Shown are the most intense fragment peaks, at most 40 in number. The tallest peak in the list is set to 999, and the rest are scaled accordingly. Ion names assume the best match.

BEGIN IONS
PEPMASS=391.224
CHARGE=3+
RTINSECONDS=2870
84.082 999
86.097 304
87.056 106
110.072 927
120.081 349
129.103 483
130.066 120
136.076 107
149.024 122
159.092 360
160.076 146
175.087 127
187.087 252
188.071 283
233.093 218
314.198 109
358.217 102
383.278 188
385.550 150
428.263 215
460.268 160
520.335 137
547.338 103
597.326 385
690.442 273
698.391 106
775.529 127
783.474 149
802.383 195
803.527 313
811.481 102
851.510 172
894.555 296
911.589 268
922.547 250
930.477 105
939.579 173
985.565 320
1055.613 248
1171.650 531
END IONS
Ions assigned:
| m/z | ion |
|---|---|
| 460.268 | y3 |
| 597.326 | y4 |
| 428.263 | b4 |
| 187.087 | y1-H2O |
| 385.550 | precursor-NH3+++ |
| 1171.650 | precursor |
| 86.097 | immonium L/I |
| 110.072 | immonium H |
| 120.081 | immonium F |
| 159.092 | immonium W |
Leading candidate: RLASFHRVW, highly likely, 90%
Mods: none | Elemental formula: C55H82N18O11 | Theoretical neutral mass: 1170.6410 Da | Cleavages seen: 3 of 8 | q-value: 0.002 | Protein match: Anaphase-promoting complex subunit 4 (ANAPC4, Q9UJX5) | Residues: 48-56 | Protein's organism: Homo sapiens

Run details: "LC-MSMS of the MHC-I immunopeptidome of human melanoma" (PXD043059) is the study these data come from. Material from Homo sapiens was analysed. Recorded for this sample: extract: MHC class I immunoprecipitated peptides. Protease digestion: not performed. Recorded on orbitrap.